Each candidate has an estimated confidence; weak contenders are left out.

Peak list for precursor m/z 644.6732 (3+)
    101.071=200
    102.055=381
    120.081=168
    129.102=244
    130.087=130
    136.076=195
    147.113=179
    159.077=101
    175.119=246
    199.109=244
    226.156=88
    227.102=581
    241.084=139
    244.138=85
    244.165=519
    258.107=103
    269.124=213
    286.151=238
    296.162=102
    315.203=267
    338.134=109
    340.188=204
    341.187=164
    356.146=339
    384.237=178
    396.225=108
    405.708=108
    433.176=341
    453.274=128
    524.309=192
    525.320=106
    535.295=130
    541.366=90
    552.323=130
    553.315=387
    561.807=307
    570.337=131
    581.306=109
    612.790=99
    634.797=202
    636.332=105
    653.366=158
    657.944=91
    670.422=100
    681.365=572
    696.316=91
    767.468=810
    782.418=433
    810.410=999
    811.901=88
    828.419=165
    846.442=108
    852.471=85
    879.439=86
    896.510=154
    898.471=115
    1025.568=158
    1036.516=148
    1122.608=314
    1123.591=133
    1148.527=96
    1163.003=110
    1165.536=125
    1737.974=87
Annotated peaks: 101.071 is imm Q | 102.055 is a1 | 129.102 is y1-H2O | 130.087 is y1-NH3 | 147.113 is y1 | 199.109 is internal-EP-CO | 226.156 is y2-H2O | 227.102 is internal-EP | 244.165 is y2 | 258.107 is internal-QE | 269.124 is b2-NH3 | 286.151 is b2 | 315.203 is y3 | 338.134 is internal-EPE-H2O | 340.188 is internal-PEI | 341.187 is b6²⁺ | 356.146 is internal-EPE | 384.237 is y7²⁺ | 396.225 is internal-PGLQ | 405.708 is b7²⁺ | 453.274 is internal-PEIL | 524.309 is internal-PEILA | 535.295 is b5-H2O | 541.366 is y5 | 553.315 is b5 | 561.807 is y10²⁺ | 670.422 is y6 | 681.365 is b6 | 696.316 is b12²⁺ | 767.468 is y7 | 782.418 is a7 | 810.410 is b7 | 896.510 is y8 | 1025.568 is y9 | 1036.516 is b9 | 1122.608 is y10 | 1148.527 is b10-NH3 | 1165.536 is b10
Proposed peptide: ERPGLQEPEEPEILAPK (99%)
Modified residues: none
Chemical formula: C85H138N22O29
Calculated monoisotopic mass: 1931.0000 Da
Share of listed intensity explained: 74%
Cleavages seen: 12 of 16
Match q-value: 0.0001
Source protein: Uncharacterized protein YLR283W, mitochondrial (YLR283W, Q05867)
Position in protein: 283-299
Protein's organism: Saccharomyces cerevisiae

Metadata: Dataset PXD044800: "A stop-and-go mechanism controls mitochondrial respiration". The sample under study is from Saccharomyces cerevisiae. Experimental condition: material: mitochondria. The proteins had been digested by trypsin. Measured on Orbitrap Exploris 480.